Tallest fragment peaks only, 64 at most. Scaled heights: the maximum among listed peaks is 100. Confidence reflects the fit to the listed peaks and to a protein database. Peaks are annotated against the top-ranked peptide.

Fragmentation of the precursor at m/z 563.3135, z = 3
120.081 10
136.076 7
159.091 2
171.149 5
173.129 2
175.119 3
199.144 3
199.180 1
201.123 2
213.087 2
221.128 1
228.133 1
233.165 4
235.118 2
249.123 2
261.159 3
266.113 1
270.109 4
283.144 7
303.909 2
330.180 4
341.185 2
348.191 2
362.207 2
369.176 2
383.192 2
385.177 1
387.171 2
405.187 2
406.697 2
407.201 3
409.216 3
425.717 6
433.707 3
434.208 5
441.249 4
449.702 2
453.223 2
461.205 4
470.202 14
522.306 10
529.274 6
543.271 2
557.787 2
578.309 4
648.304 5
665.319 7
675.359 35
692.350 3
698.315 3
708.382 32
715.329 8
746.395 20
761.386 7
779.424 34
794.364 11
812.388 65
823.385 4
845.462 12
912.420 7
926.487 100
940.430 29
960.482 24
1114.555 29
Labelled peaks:
* 120.081 = immonium F
* 173.129 = a2
* 201.123 = b2
* 221.128 = y3^2
* 270.109 = GPD internal
* 330.180 = b3-H2O
* 348.191 = b3
* 362.207 = TFL internal
* 369.176 = GPDV internal
* 383.192 = IGPD internal
* 441.249 = y3
* 453.223 = APHF internal
* 529.274 = y9^2
* 557.787 = y10^2
* 578.309 = y4
* 675.359 = y5
* 746.395 = y6
* 845.462 = y7
* 960.482 = y8
* 1114.555 = y10
Candidate sequences: {"VTFLIGPDVAPHFFK": "99%"}
PTMs: none
Theoretical neutral mass: 1686.9134 Da
Share of listed intensity explained: 29%
Bonds covered: 10 of 14
Protein match: Sterol 14-demethylase (PPAR00522_LOCUS5680, A0A7S0UU60)
Protein positions: 81-95
Stretches of unproven order: V1-T2, F13-K15

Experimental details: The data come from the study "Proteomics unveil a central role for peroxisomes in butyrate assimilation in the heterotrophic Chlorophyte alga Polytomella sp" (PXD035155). Material from Polytomella sp. SAG 198.80 was analysed. The sample: strain: SAG 198.80; material: cells; medium: HBP medium with butyrate (1 gC/L); time: exponential growth phase. Peptides were produced with trypsin as the protease. Instrument = Q Exactive HF.